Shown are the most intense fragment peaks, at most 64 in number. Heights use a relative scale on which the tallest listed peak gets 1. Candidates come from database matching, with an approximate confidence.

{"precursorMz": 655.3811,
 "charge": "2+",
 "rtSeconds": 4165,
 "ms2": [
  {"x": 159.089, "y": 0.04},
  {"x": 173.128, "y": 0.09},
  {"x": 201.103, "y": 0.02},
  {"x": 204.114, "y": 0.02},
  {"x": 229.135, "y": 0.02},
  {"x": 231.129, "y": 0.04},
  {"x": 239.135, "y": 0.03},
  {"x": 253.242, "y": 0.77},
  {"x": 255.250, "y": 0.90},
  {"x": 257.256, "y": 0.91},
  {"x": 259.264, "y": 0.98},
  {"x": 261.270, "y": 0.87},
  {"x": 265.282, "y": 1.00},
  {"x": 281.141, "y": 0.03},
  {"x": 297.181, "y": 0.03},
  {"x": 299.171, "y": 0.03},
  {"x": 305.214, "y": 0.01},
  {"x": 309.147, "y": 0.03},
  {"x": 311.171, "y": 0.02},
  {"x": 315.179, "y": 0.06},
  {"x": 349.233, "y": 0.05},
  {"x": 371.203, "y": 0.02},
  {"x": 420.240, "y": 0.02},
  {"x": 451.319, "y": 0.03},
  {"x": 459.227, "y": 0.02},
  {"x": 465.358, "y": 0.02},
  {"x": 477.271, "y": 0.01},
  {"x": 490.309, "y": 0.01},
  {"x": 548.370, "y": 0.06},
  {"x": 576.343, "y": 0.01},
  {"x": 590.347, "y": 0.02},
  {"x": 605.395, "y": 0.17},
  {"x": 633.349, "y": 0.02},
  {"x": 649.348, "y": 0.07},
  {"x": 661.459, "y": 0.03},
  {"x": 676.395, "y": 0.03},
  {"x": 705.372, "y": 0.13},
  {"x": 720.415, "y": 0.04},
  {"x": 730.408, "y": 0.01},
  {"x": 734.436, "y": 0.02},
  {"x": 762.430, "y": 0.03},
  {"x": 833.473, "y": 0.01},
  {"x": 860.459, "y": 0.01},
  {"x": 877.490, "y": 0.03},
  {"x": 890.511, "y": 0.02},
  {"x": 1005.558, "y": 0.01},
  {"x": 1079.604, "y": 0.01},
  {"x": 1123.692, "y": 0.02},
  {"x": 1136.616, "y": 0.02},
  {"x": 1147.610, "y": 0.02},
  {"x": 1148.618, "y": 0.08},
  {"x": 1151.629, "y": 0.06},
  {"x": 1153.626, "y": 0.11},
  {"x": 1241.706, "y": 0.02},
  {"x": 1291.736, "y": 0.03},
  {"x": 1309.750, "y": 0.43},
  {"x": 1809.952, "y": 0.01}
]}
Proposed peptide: [TMTpro]-DGLDPGK[TMTpro] (0.60)
Identified fragments:
  305.214 whole tag
  420.240 b1
  451.319 y1
  477.271 b2
  590.347 b3
  605.395 y3
  705.372 b4
  720.415 y4
  890.511 y6
  1309.750 parent

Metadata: The biological source of the sample is Cricetulus griseus. The sample: run type: fraction series; strain: CHO-K1 GS; material: cells; extract: tryptic peptides, high pH reversed-phase fraction; fraction: fraction 2. Peptides were produced with trypsin as the protease. Measured on timsTOF Pro.